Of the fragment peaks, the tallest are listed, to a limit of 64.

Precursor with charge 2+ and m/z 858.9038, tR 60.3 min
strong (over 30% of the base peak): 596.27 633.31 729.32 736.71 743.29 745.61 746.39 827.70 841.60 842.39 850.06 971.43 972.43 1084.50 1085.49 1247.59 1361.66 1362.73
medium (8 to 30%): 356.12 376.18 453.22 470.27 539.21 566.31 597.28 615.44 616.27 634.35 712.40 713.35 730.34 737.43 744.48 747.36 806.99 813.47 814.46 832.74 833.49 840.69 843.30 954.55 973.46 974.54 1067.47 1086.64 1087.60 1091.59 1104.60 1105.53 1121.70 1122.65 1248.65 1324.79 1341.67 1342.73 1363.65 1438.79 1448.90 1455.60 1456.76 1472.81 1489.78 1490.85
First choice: NLQNYINNFGYNDK - 0.99
Monoisotopic mass: 1715.7903 Da | Cleavages seen: 10 of 13 | Organism: Clostridioides difficile | Precursor neutral mass: 1715.793 Da | Stretches of unproven order: N1-L2, D13-K14
Peak labels: 356.12 b3 | 376.18 y3 | 453.22 b4-NH3 | 470.27 b4 | 539.21 y4 | 596.27 y5 | 597.28 y5 isotope | 615.44 y10-H2O^2+ or b5-H2O | 616.27 b5-NH3 | 633.31 b5 | 634.35 b5 isotope | 729.32 b6-NH3 | 730.34 b6-NH3 isotope | 743.29 y6 | 744.48 y6 isotope | 745.61 y12^2+ | 850.06 p-H2O^2+ | 971.43 y8 | 972.43 y8 isotope | 974.54 b8 | 1067.47 y9-NH3 | 1084.50 y9 | 1085.49 y9 isotope | 1104.60 b9-NH3 | 1105.53 b9-NH3 isotope | 1247.59 y10 | 1248.65 y10 isotope | 1341.67 b11 | 1342.73 b11 isotope | 1361.66 y11 | 1362.73 y11 isotope | 1455.60 b12 | 1456.76 b12 isotope | 1489.78 y12 | 1490.85 y12 isotope

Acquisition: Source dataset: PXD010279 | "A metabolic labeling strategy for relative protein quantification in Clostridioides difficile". The sample comes from Clostridioides difficile 630. Experimental condition: strain: 630Δerm; material: cells; extract: cytosolic protein fraction; medium: brain heart infusion (BHI) complex medium; time: late exponential phase; internal standard: 15N-labelled cells grown on 15N-CDCM. Peptides were produced with trypsin as the protease. MS2 spectra: CID, acquired on LTQ Orbitrap Velos. Expect fragment mass errors of up to 0.5 m/z.